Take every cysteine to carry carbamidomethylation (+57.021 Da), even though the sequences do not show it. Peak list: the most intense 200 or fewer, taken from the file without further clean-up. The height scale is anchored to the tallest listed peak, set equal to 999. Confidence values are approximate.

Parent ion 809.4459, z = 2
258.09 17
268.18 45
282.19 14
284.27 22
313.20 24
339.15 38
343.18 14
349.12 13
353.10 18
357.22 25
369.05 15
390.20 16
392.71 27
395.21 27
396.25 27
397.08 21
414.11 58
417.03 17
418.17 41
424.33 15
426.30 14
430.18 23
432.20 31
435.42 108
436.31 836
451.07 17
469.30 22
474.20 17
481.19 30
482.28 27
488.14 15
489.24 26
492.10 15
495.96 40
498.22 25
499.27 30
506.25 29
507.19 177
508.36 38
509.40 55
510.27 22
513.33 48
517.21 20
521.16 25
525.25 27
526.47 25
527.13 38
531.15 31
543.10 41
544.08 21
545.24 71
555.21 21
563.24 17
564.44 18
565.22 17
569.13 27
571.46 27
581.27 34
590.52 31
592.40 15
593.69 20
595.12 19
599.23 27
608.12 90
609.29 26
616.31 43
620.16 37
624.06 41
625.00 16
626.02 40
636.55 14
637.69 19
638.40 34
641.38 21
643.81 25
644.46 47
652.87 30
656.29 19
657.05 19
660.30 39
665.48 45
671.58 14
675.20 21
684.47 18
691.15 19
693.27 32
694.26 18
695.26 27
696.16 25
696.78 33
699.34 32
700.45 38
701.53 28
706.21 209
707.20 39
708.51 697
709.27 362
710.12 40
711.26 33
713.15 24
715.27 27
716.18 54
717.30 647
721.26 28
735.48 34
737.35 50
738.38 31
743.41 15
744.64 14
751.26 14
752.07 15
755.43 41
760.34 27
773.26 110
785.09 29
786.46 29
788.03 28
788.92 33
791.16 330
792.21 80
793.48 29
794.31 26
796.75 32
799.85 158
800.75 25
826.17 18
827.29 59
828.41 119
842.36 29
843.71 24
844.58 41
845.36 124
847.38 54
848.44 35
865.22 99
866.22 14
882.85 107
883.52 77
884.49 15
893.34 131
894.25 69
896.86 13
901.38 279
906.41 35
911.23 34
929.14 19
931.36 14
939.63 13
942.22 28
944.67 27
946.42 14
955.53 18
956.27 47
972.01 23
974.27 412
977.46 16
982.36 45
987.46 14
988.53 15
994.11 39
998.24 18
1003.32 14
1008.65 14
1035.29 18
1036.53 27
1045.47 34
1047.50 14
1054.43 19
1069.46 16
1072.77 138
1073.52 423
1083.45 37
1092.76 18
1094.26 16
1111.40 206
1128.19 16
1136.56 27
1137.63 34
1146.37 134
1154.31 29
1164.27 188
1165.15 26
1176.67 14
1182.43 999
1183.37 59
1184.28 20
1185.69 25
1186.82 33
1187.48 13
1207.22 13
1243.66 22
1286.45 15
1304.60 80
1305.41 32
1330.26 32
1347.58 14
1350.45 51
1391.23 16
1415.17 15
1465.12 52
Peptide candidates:
- ISSSGIVEQPLAPADK(+6.02) (99%)
Modified residues: a heavy SILAC label on K16; Calculated mass: 1616.8717 Da; Precursor mass error: +3.4 ppm; Cleavages seen: 9 of 15; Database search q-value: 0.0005; Species: Mus musculus; Observed mass: 1616.877 Da
Interpreted peaks:
339.15  y3
436.31  y4
507.19  y5
717.30  y7
845.36  y8
974.27  y9
1073.52  y10
1243.66  y12
432.20  b5
545.24  b6
773.26  b8
901.38  b9
1111.40  b11
1182.43  b12
418.17  y4-H2O
699.34  y7-H2O
828.41  y8-NH3
414.11  b5-H2O
527.13  b6-H2O
517.21  a6
616.31  a7
508.36  y5 13C
1183.37  b12 13C

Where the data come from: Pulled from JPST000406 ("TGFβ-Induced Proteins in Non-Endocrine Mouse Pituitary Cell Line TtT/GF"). Species: Mus musculus. Sample conditions: strain: TtT/GF; material: cultured cells; silac mix: vehicle (light) and SB431542 TGFβ receptor I inhibitor (heavy); fraction: fraction 3. Digestion: trypsin. Spectra were acquired on LTQ Orbitrap. Low-resolution MS/MS; allow 0.5 m/z on fragment masses.